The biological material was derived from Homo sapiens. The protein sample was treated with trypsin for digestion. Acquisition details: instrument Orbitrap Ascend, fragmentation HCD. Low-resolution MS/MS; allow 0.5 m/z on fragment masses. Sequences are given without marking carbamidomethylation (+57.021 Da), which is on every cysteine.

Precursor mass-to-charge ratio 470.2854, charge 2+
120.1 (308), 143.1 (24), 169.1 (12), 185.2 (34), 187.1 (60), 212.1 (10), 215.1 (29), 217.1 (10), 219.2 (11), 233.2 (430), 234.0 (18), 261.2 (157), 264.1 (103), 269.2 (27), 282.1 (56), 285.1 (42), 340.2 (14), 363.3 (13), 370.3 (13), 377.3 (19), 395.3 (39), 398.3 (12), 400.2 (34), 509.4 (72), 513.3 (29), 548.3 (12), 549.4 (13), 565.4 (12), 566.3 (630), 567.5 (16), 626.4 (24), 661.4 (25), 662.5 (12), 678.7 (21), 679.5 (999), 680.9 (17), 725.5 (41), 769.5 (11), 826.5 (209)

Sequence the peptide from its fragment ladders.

Precursor neutral mass is 938.556 Da (m/z 470.2854, charge state 2+).

Reading from the C-terminal end, the y series starts at water plus a proton (19.018):
y(n) 185.2: +166.2 = a stretch that the mass alone does not identify
y(n) 282.1: +96.9 = P
y(n) 395.3: +113.2 = L/I
y(n) 509.4: +114.1 = N
y(n) 566.3: +56.9 = G
y(n) 679.5: +113.2 = L/I
y(n) 826.5: +147.0 = F
What is left from the last y ion to MH+: 113.1 = L/I

Result: LFLGNLP[gap 166.2], incomplete where a mass is shown. L = Leu or Ile.

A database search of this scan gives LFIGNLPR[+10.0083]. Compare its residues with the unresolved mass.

- R[+10.0083]: calculated 166.109, observed 166.2
Calculated mass 938.558 Da; observed 938.556 Da.

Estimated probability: 0.99
Fragment assignments: 120.1 immonium F, 185.2 y1, 233.2 a2, 261.2 b2, 264.1 y2-H2O, 282.1 y2, 395.3 y3, 509.4 y4, 566.3 y5, 567.5 y5 13C, 661.4 y6-H2O, 679.5 y6, 826.5 y7